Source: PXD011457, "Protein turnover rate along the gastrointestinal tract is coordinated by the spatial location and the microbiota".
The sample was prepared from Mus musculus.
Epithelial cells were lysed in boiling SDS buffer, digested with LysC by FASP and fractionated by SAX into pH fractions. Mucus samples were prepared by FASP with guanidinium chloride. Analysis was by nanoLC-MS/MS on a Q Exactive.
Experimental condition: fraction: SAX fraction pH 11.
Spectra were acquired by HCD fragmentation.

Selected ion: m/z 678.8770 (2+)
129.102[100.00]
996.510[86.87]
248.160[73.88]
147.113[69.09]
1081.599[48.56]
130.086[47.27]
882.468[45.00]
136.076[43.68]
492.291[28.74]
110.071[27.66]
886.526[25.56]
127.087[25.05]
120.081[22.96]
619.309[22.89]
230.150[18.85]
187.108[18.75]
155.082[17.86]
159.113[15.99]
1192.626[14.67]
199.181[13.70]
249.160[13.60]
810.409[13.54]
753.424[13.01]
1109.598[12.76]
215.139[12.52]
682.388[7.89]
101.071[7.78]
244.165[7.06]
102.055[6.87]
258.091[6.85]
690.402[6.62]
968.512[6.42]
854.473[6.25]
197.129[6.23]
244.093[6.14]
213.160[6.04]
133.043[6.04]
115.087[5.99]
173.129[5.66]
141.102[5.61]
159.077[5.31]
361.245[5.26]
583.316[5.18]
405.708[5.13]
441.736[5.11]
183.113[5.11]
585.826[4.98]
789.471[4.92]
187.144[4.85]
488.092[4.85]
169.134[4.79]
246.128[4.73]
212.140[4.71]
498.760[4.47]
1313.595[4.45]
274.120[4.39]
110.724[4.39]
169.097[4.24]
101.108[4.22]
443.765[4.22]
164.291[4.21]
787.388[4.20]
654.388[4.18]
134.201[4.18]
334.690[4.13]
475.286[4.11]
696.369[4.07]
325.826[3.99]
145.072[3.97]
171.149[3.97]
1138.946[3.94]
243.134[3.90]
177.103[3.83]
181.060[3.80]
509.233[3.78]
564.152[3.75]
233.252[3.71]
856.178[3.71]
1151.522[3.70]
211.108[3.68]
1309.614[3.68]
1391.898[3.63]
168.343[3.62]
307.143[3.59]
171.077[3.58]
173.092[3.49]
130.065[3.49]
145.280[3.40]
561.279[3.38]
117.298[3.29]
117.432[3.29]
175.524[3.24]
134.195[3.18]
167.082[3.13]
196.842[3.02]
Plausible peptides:
  VSPREIAENITK [confident, 99%]
Modified residues: none
Monoisotopic mass: 1355.7409 Da
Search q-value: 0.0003
From protein: Arginine--tRNA ligase, cytoplasmic (Rars1, Q9D0I9)
Order not shown by the fragments: V1-S2, P3-I6
Assigned peaks: 129.102 [y1-18], 996.510 [b9], 248.160 [y2], 147.113 [y1], 1081.599 [a10], 130.086 [y1-17], 882.468 [b8], 230.150 [y2-18], 187.108 [b2], 159.113 [a2], 1192.626 [b11-18], 753.424 [b7], 1109.598 [b10], 682.388 [b6], 102.055 [Imm-E], 968.512 [a9], 854.473 [a8], 361.245 [y3], 441.736 [b8^2], 585.826 [y10^2], 498.760 [b9^2], 169.097 [b2-18], 101.108 [Imm-K], 475.286 [y4], 696.369 [internal PREIAE]